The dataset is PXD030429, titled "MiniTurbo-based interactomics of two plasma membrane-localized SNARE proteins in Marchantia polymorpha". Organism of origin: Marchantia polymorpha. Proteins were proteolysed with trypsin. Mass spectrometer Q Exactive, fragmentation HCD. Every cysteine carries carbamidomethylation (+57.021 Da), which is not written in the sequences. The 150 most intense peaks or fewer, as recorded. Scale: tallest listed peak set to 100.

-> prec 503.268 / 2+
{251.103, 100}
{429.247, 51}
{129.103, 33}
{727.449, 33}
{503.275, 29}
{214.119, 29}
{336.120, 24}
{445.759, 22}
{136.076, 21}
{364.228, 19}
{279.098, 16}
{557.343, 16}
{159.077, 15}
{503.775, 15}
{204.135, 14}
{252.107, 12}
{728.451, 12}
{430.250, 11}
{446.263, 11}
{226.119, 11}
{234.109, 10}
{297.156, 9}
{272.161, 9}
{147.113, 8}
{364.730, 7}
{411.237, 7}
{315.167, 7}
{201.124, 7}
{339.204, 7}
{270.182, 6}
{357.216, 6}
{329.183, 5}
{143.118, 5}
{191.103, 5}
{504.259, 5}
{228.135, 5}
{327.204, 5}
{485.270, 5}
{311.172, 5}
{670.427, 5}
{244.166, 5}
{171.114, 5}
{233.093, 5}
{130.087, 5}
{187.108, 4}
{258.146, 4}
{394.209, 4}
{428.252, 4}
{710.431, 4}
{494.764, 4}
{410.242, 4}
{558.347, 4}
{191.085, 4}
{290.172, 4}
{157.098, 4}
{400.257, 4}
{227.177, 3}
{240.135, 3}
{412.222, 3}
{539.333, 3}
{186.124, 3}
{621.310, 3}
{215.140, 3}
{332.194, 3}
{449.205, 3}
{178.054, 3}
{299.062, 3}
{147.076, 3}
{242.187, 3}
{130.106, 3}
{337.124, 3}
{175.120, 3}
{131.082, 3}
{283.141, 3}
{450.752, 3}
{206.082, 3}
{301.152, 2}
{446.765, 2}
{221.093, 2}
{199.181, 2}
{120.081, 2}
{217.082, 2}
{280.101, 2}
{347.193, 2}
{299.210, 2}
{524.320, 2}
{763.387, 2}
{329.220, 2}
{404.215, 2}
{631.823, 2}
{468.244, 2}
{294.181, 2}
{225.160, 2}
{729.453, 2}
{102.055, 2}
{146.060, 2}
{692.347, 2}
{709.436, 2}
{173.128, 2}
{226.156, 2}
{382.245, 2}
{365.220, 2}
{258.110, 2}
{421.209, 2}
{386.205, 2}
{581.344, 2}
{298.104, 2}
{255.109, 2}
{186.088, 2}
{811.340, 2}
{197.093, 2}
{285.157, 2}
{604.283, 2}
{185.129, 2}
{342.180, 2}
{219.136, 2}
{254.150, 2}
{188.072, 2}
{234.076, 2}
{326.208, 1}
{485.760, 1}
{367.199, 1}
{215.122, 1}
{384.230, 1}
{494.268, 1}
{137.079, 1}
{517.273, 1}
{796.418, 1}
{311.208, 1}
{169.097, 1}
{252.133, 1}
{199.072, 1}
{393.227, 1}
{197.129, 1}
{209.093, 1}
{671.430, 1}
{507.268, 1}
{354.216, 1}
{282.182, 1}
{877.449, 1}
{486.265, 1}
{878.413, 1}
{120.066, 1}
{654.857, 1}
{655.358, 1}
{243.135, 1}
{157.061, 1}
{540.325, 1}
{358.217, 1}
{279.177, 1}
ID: DYGLKPQGK
Assignment confidence: high
Alternatives: none found
Mods: none
Chemical formula: C45H72N12O14
Backbone bonds with an ion: 8 of 8
Species: Marchantia polymorpha
Measured neutral mass: 1004.521 Da
Order not fixed by the main ion series: none
Interpreted peaks: y1-H2O 129.103, y1-NH3 130.087, y1-H2O iso1 130.106, immonium Y 136.076, immonium Y iso1 137.079, int. GL-CO 143.118, y1 147.113, int. GL 171.114, int. QG 186.088, y2-H2O 186.124, y2-NH3 187.108, y2 204.135, int. YG 221.093, int. PQ 226.119, int. KP 226.156, int. LK 242.187, a2 251.103, a2 iso1 252.107, b2 279.098, y5++ 279.177, b2 iso1 280.101, int. PQG 283.141, int. GLK 299.210, y3-NH3 315.167, y6-NH3++ 327.204, y3 332.194, b3 336.120, b3 iso1 337.124, int. KPQ 354.216, y7++ 364.228, y7++ iso1 364.730, y4-H2O 411.237, y4-NH3 412.222, a4 421.209, y4 429.247, y4 iso1 430.250, y8++ 445.759, y8++ iso1 446.263, y8++ iso2 446.765, b4 449.205, precursor-H2O++ 494.268, precursor-NH3++ 494.764, precursor++ 503.275, precursor++ iso1 503.775, y5 557.343, y5 iso1 558.347, y6 670.427, y6 iso1 671.430, y7 727.449, y7 iso1 728.451, y7 iso2 729.453
Likely co-fragmented peptide: EDAANNFAR (2+, m/z 504.23): y1 175.120, y3 393.227, y4 507.268, y5 621.310, y6 692.347, y7 763.387, y8 878.413